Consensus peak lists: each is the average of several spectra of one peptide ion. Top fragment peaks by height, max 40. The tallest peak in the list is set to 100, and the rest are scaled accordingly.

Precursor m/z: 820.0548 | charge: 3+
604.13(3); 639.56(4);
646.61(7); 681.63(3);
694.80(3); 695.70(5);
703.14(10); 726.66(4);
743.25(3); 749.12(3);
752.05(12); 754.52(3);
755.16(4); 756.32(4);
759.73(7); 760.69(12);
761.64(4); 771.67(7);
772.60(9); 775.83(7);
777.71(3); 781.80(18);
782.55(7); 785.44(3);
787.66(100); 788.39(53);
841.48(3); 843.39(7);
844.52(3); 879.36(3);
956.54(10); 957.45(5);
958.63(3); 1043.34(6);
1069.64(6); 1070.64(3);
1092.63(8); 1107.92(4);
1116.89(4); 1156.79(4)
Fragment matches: no ion series assigned
Candidates, best first: no confident match

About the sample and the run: The sample is from Plasmodium falciparum. Method used for fragmentation: CID. Fragments were measured at unit resolution, so match them within 0.5 m/z.